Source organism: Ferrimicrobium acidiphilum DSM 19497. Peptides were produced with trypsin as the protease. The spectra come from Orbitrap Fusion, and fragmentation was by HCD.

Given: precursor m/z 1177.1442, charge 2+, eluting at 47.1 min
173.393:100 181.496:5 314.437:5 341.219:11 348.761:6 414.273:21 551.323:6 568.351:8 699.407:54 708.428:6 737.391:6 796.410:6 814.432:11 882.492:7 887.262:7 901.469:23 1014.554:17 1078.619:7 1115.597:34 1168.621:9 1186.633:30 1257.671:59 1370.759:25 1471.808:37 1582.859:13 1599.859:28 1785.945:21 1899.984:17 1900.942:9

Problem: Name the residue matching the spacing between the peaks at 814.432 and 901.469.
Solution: The step is 87.037; serine (S) has residue mass 87.032 and matches it.

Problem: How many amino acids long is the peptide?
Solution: Residues: 23.

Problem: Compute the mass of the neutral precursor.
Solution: It comes to 2352.274 Da, via (m/z − 1.00728) × 2.

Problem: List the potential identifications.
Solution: {"VLAGLNWQTIAATLSDPTSPVAK": "almost certain, 99%"}

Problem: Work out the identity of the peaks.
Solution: 341.219: b4 | 414.273: y4 | 551.323: b6-NH3 | 568.351: b6 | 699.407: y7 | 737.391: b7-NH3 | 814.432: y8 | 882.492: b8 | 901.469: y9 | 1014.554: y10 | 1078.619: b10-H2O | 1115.597: y11 | 1168.621: p-NH3²⁺ | 1186.633: y12 | 1257.671: y13 | 1370.759: y14 | 1471.808: y15 | 1582.859: y16-NH3 | 1599.859: y16 | 1785.945: y17 | 1899.984: y18

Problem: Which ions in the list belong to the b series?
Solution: b4, b6 and b8.